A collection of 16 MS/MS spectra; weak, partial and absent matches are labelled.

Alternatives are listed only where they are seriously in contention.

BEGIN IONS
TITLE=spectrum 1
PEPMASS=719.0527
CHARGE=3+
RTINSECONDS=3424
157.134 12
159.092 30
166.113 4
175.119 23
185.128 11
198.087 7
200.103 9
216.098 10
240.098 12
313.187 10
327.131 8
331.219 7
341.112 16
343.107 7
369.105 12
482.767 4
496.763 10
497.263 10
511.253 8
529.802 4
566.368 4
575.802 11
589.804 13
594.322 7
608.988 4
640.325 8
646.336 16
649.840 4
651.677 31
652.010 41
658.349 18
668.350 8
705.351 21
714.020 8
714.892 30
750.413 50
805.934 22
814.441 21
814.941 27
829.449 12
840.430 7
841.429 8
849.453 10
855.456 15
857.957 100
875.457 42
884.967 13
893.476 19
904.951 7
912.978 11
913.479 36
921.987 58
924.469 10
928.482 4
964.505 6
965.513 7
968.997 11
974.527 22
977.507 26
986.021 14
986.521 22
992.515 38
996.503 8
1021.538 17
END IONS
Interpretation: LAQQSQALQELISE[Carbamidomethyl]LDRR
Confidence: 35%
Lower-ranked matches: LAQQSQALQELISELD[Carbamidomethyl]RR, probability 35%
Positional isomers that this scan does not fully resolve.
Neutral mass: 2154.136 Da
Labelled peaks for the leading candidate: [(175.119, "y1 +R"), (331.219, "y2 +R"), (166.113, "y2^2"), (529.802, "y8^2"), (594.322, "y9^2 +E"), (658.349, "y10^2 +Q"), (714.892, "y11^2 +L"), (750.413, "y12^2 +A"), (814.441, "y13^2 +Q"), (857.957, "y14^2 +S"), (921.987, "y15^2 +Q"), (986.021, "y16^2 +Q"), (1021.538, "y17^2 +A"), (185.128, "b2 +LA"), (313.187, "b3 +Q"), (928.482, "y7-NH3"), (649.840, "y10-NH3^2"), (805.934, "y13-NH3^2"), (912.978, "y15-H2O^2"), (913.479, "y15-NH3^2"), (977.507, "y16-NH3^2"), (511.253, "b5-NH3"), (157.134, "a2"), (198.087, "int. QS-H2O"), (200.103, "int. AQ"), (216.098, "int. QS"), (814.941, "y13^2 M+1"), (986.521, "y16^2 M+1")]

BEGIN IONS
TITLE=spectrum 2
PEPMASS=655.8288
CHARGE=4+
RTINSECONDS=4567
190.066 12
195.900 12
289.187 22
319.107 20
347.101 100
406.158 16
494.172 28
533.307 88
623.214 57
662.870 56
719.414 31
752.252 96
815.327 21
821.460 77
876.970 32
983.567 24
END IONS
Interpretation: [Carbamidomethyl]-C[Carbamidomethyl]EFEEVQGFLDQVAHKLPFAAK
Confidence: 40%
Lower-ranked matches: nothing close
Neutral mass: 2619.286 Da
Labelled peaks: [(289.187, "y3 +AAK"), (533.307, "y5 +PF"), (662.870, "y12^2"), (719.414, "y13^2 +L"), (821.460, "y15^2 +GF"), (347.101, "b2 +[Carbamidomethyl]-C[Carbamidomethyl]E"), (494.172, "b3 +F"), (623.214, "b4 +E"), (752.252, "b5 +E"), (876.970, "y16-NH3^2"), (190.066, "a1"), (319.107, "a2"), (406.158, "int. EFE")]

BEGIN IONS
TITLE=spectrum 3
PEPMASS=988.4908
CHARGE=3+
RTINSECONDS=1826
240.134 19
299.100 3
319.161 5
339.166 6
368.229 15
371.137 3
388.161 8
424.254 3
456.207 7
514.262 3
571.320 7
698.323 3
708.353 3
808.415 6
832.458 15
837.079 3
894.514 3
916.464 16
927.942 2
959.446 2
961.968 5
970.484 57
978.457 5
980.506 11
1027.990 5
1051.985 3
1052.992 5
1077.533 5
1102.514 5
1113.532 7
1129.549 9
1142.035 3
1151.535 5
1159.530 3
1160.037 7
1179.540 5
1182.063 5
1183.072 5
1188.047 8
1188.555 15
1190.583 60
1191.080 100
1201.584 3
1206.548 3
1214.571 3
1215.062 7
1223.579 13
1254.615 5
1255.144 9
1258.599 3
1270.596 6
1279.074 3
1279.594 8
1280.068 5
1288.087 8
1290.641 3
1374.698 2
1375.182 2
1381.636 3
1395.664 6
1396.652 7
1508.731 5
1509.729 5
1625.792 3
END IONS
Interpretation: SEPAAKPEVDPVENEAVAPEFTNRNPR
Confidence: 90%
Lower-ranked matches: nothing close
Modifications: none | Theoretical neutral mass: 2962.4421 Da | Precursor mass error: +2.9 ppm | Source protein: Large ribosomal subunit protein uL18m (MRPL18, Q9H0U6) | Protein's organism: Homo sapiens | Neutral mass: 2962.451 Da | Peptide ends: one end was not made by the enzyme
Labelled peaks: [(1201.584, "y10"), (970.484, "y17^2"), (1027.990, "y18^2 +D"), (1077.533, "y19^2 +V"), (1142.035, "y20^2 +E"), (1190.583, "y21^2 +P"), (1254.615, "y22^2 +K"), (456.207, "b5"), (1113.532, "y9-NH3"), (961.968, "y17-NH3^2"), (1182.063, "y21-NH3^2"), (240.134, "int. PAA"), (368.229, "int. PAAK"), (1191.080, "y21^2 M+1")]

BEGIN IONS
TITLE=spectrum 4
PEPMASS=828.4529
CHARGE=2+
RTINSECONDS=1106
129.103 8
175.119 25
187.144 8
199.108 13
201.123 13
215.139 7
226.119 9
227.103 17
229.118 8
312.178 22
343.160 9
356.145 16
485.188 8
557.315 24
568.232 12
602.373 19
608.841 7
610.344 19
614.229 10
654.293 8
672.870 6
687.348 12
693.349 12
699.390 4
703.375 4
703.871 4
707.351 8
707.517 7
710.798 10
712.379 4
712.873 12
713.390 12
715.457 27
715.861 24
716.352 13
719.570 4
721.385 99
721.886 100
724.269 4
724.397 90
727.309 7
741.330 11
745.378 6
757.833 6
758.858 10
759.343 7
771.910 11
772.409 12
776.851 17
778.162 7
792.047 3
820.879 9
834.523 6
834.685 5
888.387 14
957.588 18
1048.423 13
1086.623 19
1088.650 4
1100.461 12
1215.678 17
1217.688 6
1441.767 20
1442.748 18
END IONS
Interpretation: LTPEEEEILNKK[Carbamidomethyl]R
Confidence: 35%
Lower-ranked matches: LTPEEEEILNK[Carbamidomethyl]KR, probability 35%
Positional isomers that this scan does not fully resolve.
Neutral mass: 1654.891 Da
Labelled peaks for the leading candidate: [(175.119, "y1 +R"), (602.373, "y4 +NKK[Carbamidomethyl]"), (715.457, "y5 +L"), (957.588, "y7 +EI"), (1086.623, "y8 +E"), (1215.678, "y9 +E"), (1441.767, "y11 +PE"), (721.385, "y11^2"), (771.910, "y12^2 +T"), (215.139, "b2 +LT"), (712.379, "y11-H2O^2"), (712.873, "y11-NH3^2"), (187.144, "a2"), (356.145, "int. PEE"), (485.188, "int. PEEE"), (614.229, "int. PEEEE"), (721.886, "y11^2 M+1"), (772.409, "y12^2 M+1")]

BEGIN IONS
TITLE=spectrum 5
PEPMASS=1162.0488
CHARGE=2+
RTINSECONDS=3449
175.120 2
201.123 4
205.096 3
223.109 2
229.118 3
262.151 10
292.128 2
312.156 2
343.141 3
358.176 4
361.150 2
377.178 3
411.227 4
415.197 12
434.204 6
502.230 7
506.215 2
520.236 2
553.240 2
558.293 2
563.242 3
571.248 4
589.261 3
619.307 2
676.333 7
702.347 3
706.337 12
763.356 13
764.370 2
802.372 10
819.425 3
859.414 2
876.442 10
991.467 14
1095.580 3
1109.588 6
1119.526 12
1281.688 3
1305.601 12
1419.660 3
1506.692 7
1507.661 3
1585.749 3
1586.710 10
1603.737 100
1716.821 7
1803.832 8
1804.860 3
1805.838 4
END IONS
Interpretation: EVFGSSLPSNWQDISLE[Carbamidomethyl]DSR
Confidence: 45%
Lower-ranked matches: EVFGSSLPSNWQDISLED[Carbamidomethyl]SR, probability 30%
Positional isomers that this scan does not fully resolve.
Neutral mass: 2322.083 Da
Labelled peaks for the leading candidate: [(175.120, "y1 +R"), (262.151, "y2 +S"), (377.178, "y3 +D"), (563.242, "y4 +E[Carbamidomethyl]"), (676.333, "y5 +L"), (763.356, "y6 +S"), (876.442, "y7 +I"), (991.467, "y8 +D"), (1119.526, "y9 +Q"), (1305.601, "y10 +W"), (1419.660, "y11 +N"), (1506.692, "y12 +S"), (1603.737, "y13 +P"), (802.372, "y13^2"), (1716.821, "y14 +L"), (229.118, "b2 +EV"), (520.236, "b5 +FGS"), (859.414, "y7-NH3"), (1586.710, "y13-NH3"), (358.176, "b3-H2O"), (415.197, "b4-H2O"), (502.230, "b5-H2O"), (589.261, "b6-H2O"), (702.347, "b7-H2O"), (201.123, "a2"), (205.096, "int. FG"), (292.128, "int. FGS")]

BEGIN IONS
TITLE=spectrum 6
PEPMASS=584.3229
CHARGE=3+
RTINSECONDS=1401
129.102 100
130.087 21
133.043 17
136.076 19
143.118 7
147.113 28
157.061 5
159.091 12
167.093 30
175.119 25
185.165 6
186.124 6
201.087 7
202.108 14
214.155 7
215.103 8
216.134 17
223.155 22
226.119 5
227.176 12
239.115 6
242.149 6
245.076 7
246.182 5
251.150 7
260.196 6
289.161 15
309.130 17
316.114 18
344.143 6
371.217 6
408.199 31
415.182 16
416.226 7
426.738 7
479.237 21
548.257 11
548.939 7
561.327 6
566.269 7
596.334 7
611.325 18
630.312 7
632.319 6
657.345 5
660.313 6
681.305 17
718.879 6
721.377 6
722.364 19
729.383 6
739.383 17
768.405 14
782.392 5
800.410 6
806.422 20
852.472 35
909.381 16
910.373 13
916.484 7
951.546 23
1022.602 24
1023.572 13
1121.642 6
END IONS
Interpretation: SKVDEAVAVLQAH[Carbamidomethyl]QAK
Confidence: 70%
Lower-ranked matches: nothing close
Neutral mass: 1749.947 Da
Labelled peaks: [(147.113, "y1 +K"), (611.325, "y5"), (739.383, "y6 +Q"), (852.472, "y7 +L"), (426.738, "y7^2"), (951.546, "y8 +V"), (1121.642, "y10 +VA"), (561.327, "y10^2"), (718.879, "y13^2 +DEA"), (768.405, "y14^2 +V"), (216.134, "b2 +SK"), (630.312, "b6"), (729.383, "b7 +V"), (800.410, "b8 +A"), (129.102, "y1-H2O"), (130.087, "y1-NH3"), (722.364, "y6-NH3"), (782.392, "b8-H2O"), (242.149, "int. AVA"), (316.114, "int. DEA"), (344.143, "int. VDE"), (415.182, "int. VDEA")]

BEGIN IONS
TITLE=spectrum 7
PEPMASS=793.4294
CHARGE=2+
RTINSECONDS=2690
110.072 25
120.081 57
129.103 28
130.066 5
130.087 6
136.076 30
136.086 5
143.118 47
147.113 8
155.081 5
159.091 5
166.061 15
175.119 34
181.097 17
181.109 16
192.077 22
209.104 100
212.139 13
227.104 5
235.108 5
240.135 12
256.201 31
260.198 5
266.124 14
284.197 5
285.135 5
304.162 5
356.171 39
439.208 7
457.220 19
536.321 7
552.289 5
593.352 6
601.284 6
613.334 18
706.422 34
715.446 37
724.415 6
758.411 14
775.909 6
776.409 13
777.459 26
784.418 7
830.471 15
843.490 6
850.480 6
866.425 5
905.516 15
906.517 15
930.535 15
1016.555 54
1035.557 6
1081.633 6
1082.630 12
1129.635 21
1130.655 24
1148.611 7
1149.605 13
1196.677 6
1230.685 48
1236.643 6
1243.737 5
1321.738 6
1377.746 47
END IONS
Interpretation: AHFTIWDK[Carbamidomethyl]LLER
Confidence: 70%
Lower-ranked matches: nothing close
Neutral mass: 1584.844 Da
Labelled peaks: [(175.119, "y1 +R"), (304.162, "y2 +E"), (715.446, "y5 +K[Carbamidomethyl]LL"), (830.471, "y6 +D"), (1016.555, "y7 +W"), (1129.635, "y8 +I"), (1230.685, "y9 +T"), (1377.746, "y10 +F"), (209.104, "b2 +AH"), (356.171, "b3 +F"), (457.220, "b4 +T"), (439.208, "b4-H2O"), (552.289, "b5-H2O"), (181.109, "a2"), (784.418, "parent-H2O^2"), (285.135, "int. HF"), (110.072, "Imm-H"), (120.081, "Imm-F"), (159.091, "Imm-W")]

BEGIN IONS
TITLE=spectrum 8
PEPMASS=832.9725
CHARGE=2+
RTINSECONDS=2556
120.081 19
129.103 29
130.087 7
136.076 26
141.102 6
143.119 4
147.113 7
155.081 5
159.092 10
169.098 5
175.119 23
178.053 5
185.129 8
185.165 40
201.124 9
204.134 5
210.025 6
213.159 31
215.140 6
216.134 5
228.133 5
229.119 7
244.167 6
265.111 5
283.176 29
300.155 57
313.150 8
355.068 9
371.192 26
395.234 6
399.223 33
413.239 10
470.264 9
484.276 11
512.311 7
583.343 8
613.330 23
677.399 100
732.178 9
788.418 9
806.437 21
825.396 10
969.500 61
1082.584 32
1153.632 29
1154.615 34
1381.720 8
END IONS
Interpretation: VLADLAIYEPK[Carbamidomethyl]TFK
Confidence: 70%
Lower-ranked matches: nothing close
Neutral mass: 1663.930 Da
Labelled peaks: [(147.113, "y1 +K"), (395.234, "y3 +TF"), (677.399, "y5 +PK[Carbamidomethyl]"), (806.437, "y6 +E"), (969.500, "y7 +Y"), (1082.584, "y8 +I"), (1153.632, "y9 +A"), (1381.720, "y11 +DL"), (213.159, "b2 +VL"), (399.223, "b4 +AD"), (512.311, "b5 +L"), (583.343, "b6 +A"), (129.103, "y1-H2O"), (130.087, "y1-NH3"), (788.418, "y6-H2O"), (185.165, "a2"), (185.129, "int. LA"), (201.124, "int. DL-CO"), (229.119, "int. DL"), (283.176, "int. PK[Carbamidomethyl]"), (300.155, "int. LAD"), (371.192, "int. ADLA"), (413.239, "int. LADL"), (120.081, "Imm-F"), (136.076, "Imm-Y")]

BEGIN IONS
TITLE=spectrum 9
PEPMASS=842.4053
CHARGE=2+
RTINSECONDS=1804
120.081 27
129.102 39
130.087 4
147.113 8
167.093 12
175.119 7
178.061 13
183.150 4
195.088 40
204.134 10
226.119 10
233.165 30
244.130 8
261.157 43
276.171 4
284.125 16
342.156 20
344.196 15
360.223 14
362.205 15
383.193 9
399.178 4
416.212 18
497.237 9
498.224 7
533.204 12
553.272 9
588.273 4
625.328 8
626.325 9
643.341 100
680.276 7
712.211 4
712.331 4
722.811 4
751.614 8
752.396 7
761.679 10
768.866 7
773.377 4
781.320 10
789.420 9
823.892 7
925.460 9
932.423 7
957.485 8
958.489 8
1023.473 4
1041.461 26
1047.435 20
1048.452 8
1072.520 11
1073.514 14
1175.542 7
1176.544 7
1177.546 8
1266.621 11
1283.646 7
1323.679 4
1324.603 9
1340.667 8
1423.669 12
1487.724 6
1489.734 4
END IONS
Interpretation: unassigned
Neutral mass: 1682.796 Da

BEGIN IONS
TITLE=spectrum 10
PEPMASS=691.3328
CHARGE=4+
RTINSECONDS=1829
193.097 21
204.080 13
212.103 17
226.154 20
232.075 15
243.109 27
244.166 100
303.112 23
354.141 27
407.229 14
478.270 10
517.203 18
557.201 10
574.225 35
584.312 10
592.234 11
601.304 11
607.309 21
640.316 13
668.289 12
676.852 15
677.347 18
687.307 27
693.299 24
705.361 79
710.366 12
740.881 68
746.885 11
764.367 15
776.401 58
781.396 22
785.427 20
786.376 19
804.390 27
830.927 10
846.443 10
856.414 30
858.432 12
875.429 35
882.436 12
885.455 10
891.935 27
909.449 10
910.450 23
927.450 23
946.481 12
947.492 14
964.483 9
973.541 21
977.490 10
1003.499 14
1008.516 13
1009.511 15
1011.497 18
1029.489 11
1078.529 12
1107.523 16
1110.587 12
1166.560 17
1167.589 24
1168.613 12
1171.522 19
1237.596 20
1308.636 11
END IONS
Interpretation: EGGQYGLVAAC[Carbamidomethyl]AAGGQGHAM[Carbamidomethyl]IVEAYPK
Confidence: 15%
Lower-ranked matches: EGGQYGLVAAC[Carbamidomethyl]AAGGQGH[Carbamidomethyl]AMIVEAYPK, probability 15%
Positional isomers that this scan does not fully resolve.
Neutral mass: 2761.302 Da
Labelled peaks for the leading candidate: [(244.166, "y2 +PK"), (407.229, "y3 +Y"), (478.270, "y4 +A"), (607.309, "y5 +E"), (1029.489, "y20^2"), (592.234, "b6"), (804.390, "b8 +LV"), (875.429, "b9 +A"), (946.481, "b10 +A"), (226.154, "y2-H2O"), (1308.636, "y26-NH3^2"), (354.141, "b4-H2O"), (517.203, "b5-H2O"), (574.225, "b6-H2O"), (687.307, "b7-H2O"), (786.376, "b8-H2O"), (243.109, "int. GGQ"), (303.112, "int. AAC[Carbamidomethyl]"), (947.492, "b10 M+1")]

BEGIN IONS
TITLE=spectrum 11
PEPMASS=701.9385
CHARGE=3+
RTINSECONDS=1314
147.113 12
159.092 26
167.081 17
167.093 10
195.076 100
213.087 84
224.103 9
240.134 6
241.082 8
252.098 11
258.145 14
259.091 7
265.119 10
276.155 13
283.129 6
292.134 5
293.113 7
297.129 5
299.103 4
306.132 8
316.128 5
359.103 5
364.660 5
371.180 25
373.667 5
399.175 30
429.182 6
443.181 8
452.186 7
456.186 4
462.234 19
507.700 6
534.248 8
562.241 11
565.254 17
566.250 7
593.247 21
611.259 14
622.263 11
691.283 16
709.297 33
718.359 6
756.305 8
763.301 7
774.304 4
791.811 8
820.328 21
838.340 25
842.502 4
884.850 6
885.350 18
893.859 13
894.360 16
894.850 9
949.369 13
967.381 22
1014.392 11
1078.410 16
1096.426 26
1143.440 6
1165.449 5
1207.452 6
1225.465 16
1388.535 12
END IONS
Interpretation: [Carbamidomethyl]-EMGFGHYEEEESC[Carbamidomethyl]WEK
Confidence: 70%
Lower-ranked matches: nothing close
Neutral mass: 2102.794 Da
Labelled peaks: [(147.113, "y1 +K"), (276.155, "y2 +E"), (462.234, "y3 +W"), (622.263, "y4 +C[Carbamidomethyl]"), (709.297, "y5 +S"), (838.340, "y6 +E"), (967.381, "y7 +E"), (1096.426, "y8 +E"), (1225.465, "y9 +E"), (1388.535, "y10 +Y"), (763.301, "y11^2 +H"), (791.811, "y12^2 +G"), (893.859, "y14^2 +GF"), (258.145, "y2-H2O"), (691.283, "y5-H2O"), (820.328, "y6-H2O"), (949.369, "y7-H2O"), (1078.410, "y8-H2O"), (1207.452, "y9-H2O"), (884.850, "y14-H2O^2"), (885.350, "y14-NH3^2"), (399.175, "int. GFGH"), (159.092, "Imm-W"), (894.360, "y14^2 M+1")]

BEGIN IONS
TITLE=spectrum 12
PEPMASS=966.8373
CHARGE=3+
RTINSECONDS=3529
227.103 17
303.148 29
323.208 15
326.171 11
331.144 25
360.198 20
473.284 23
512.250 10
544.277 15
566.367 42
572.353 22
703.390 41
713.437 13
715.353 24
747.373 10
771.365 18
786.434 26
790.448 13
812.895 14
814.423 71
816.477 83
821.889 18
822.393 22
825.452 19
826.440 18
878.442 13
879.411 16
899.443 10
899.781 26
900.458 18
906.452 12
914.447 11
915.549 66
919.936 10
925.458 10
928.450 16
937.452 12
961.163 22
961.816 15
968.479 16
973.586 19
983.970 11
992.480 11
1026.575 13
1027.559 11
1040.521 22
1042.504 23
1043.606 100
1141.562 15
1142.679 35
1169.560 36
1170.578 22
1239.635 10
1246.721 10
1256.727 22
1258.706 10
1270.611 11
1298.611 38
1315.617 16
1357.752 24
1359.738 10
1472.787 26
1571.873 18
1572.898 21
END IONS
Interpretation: [Carbamidomethyl]-C[Carbamidomethyl]LLDRVPEEEKDTNVQVLMVLGAGR
Confidence: 65%
Lower-ranked matches: nothing close
Neutral mass: 2897.490 Da
Labelled peaks: [(360.198, "y4"), (473.284, "y5 +L"), (572.353, "y6 +V"), (703.390, "y7 +M"), (816.477, "y8 +L"), (915.549, "y9 +V"), (1043.606, "y10 +Q"), (1142.679, "y11 +V"), (1256.727, "y12 +N"), (1357.752, "y13 +T"), (1472.787, "y14 +D"), (331.144, "b2 +[Carbamidomethyl]-C[Carbamidomethyl]L"), (715.353, "b5 +LDR"), (814.423, "b6 +V"), (1040.521, "b8 +PE"), (1169.560, "b9 +E"), (1298.611, "b10 +E"), (771.365, "b12^2 +KD"), (821.889, "b13^2 +T"), (928.450, "b15^2 +NV"), (992.480, "b16^2 +Q"), (1026.575, "y10-NH3"), (512.250, "b8-NH3^2"), (812.895, "b13-H2O^2"), (919.936, "b15-NH3^2"), (983.970, "b16-NH3^2"), (303.148, "a2"), (786.434, "a6"), (1141.562, "a9"), (1270.611, "a10"), (961.163, "parent-NH3^3"), (227.103, "int. PE"), (326.171, "int. VPE"), (822.393, "b13^2 M+1")]

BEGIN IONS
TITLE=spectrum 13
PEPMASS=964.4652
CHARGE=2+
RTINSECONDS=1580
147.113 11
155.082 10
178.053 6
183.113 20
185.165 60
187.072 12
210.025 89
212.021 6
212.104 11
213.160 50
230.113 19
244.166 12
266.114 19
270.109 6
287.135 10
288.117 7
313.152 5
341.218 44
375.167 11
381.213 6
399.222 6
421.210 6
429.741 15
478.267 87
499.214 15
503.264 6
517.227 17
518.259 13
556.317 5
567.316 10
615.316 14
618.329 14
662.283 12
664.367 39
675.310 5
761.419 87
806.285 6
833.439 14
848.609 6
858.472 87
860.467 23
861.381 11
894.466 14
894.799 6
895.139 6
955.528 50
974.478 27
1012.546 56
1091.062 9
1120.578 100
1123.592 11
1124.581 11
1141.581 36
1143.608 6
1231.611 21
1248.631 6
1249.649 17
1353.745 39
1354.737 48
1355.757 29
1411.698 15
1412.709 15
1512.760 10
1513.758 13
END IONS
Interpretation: ADTQTYQPYNKD[Carbamidomethyl]WIK
Confidence: 65%
Lower-ranked matches: nothing close
Neutral mass: 1926.916 Da
Labelled peaks: [(147.113, "y1 +K"), (618.329, "y4 +D[Carbamidomethyl]WI"), (860.467, "y6 +NK"), (1120.578, "y8 +PY"), (1248.631, "y9 +Q"), (1411.698, "y10 +Y"), (1512.760, "y11 +T"), (187.072, "b2 +AD"), (288.117, "b3 +T"), (517.227, "b5 +QT"), (503.264, "y7-H2O^2"), (1231.611, "y9-NH3"), (270.109, "b3-H2O"), (499.214, "b5-H2O"), (662.283, "b6-H2O"), (1412.709, "y10 M+1"), (1513.758, "y11 M+1")]

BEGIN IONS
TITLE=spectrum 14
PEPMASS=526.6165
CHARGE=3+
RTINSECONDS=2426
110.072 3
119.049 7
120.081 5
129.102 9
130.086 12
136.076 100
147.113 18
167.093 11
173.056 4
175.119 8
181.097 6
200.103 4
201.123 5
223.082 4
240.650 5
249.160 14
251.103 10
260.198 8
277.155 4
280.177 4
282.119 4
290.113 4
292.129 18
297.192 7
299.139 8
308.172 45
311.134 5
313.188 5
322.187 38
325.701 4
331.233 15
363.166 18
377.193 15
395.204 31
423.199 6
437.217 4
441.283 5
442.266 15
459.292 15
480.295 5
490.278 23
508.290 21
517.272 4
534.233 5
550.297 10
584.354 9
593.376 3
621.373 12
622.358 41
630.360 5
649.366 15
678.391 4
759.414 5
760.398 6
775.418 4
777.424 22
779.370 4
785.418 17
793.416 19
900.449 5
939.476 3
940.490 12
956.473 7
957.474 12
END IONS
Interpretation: [Carbamidomethyl]-LHSLLGDYYQAIK
Confidence: 55%
Lower-ranked matches: LH[Carbamidomethyl]SLLGDYYQAIK, probability 15%
Positional isomers that this scan does not fully resolve.
Neutral mass: 1576.828 Da
Labelled peaks for the leading candidate: [(147.113, "y1 +K"), (260.198, "y2 +I"), (331.233, "y3 +A"), (459.292, "y4 +Q"), (622.358, "y5 +Y"), (785.418, "y6 +Y"), (900.449, "y7 +D"), (957.474, "y8 +G"), (308.172, "b2 +[Carbamidomethyl]-LH"), (395.204, "b3 +S"), (508.290, "b4 +L"), (621.373, "b5 +L"), (678.391, "b6 +G"), (793.416, "b7 +D"), (956.473, "b8 +Y"), (129.102, "y1-H2O"), (130.086, "y1-NH3"), (441.283, "y4-H2O"), (442.266, "y4-NH3"), (377.193, "b3-H2O"), (490.278, "b4-H2O"), (775.418, "b7-H2O"), (280.177, "a2"), (480.295, "a4"), (593.376, "a5"), (173.056, "int. GD"), (200.103, "int. QA"), (201.123, "int. SL"), (292.129, "int. YQ"), (313.188, "int. QAI"), (363.166, "int. YQA"), (110.072, "Imm-H"), (136.076, "Imm-Y")]

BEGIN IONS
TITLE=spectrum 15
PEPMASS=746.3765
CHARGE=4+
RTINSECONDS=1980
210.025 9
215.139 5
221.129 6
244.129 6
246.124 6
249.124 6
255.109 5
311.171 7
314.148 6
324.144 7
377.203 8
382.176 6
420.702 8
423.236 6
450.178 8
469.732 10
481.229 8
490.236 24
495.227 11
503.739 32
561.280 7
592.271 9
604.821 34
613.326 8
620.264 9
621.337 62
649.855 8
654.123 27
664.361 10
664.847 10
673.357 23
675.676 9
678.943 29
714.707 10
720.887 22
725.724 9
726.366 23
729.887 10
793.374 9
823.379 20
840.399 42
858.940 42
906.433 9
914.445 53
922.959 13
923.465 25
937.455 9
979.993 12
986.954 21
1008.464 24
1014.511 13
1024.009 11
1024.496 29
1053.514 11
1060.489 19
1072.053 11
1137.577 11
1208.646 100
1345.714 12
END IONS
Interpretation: KPFHTDNPSIQGQWHPFTNKPTTFR at M+1
Confidence: 80%
Lower-ranked matches: KPFHTDNPSIQ[Deamidated]GQWHPFTNKPTTFR, probability 10%
A deamidated peptide is hard to tell from a heavier isotope of the unmodified one.
Source protein: Large ribosomal subunit protein mL43 (MRPL43, Q8N983) | Protein's organism: Homo sapiens | Neutral mass: 2981.477 Da (M+1 peak)
Labelled peaks for the leading candidate: [(423.236, "y3 +TFR"), (621.337, "y5 +PT"), (311.171, "y5^2"), (1208.646, "y10"), (604.821, "y10^2"), (1345.714, "y11 +H"), (673.357, "y11^2"), (858.940, "y14^2 +GQW"), (922.959, "y15^2 +Q"), (714.707, "y18^3 +PSI"), (726.366, "b6"), (840.399, "b7 +N"), (420.702, "b7^2"), (937.455, "b8 +P"), (1024.496, "b9 +S"), (1137.577, "b10 +I"), (664.361, "y11-H2O^2"), (664.847, "y11-NH3^2"), (914.445, "y15-NH3^2"), (1014.511, "y17-NH3^2"), (823.379, "b7-NH3"), (503.739, "b9-H2O^2"), (221.129, "int. FT-CO"), (249.124, "int. FT"), (314.148, "int. QGQ"), (324.144, "int. WH"), (923.465, "y15^2 M+1")]

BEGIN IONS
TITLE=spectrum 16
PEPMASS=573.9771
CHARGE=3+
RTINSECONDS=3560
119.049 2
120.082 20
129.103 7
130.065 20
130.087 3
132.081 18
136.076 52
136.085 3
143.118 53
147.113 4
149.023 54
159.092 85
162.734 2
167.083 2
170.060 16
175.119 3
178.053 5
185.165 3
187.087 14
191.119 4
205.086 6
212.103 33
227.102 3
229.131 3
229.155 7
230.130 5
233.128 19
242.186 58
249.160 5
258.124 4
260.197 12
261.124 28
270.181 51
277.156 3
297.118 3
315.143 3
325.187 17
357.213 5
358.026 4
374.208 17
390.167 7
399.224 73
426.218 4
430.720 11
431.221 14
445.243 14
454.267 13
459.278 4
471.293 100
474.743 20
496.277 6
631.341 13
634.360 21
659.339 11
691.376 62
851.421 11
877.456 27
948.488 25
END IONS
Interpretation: [Carbamidomethyl]-IVEPYIAWGYPNLK
Confidence: 75%
Lower-ranked matches: nothing close
Neutral mass: 1718.909 Da
Labelled peaks: [(147.113, "y1 +K"), (260.197, "y2 +L"), (471.293, "y4 +PN"), (634.360, "y5 +Y"), (691.376, "y6 +G"), (877.456, "y7 +W"), (948.488, "y8 +A"), (270.181, "b2 +[Carbamidomethyl]-IV"), (399.224, "b3 +E"), (496.277, "b4 +P"), (659.339, "b5 +Y"), (129.103, "y1-H2O"), (130.087, "y1-NH3"), (357.213, "y3-NH3"), (454.267, "y4-NH3"), (430.720, "y7-NH3^2"), (143.118, "a1"), (242.186, "a2"), (631.341, "a5"), (212.103, "int. PN"), (227.102, "int. EP"), (230.130, "int. AW-CO"), (233.128, "int. PY-CO"), (249.160, "int. YI-CO"), (258.124, "int. AW"), (261.124, "int. PY"), (277.156, "int. YI"), (315.143, "int. AWG"), (325.187, "int. PNL"), (374.208, "int. PYI"), (390.167, "int. EPY"), (445.243, "int. PYIA"), (136.076, "Imm-Y"), (159.092, "Imm-W")]

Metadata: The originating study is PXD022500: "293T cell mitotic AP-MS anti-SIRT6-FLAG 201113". Species: Homo sapiens. Digestion enzyme: trypsin. The measurements used Q Exactive HF as the mass spectrometer and HCD for fragmentation.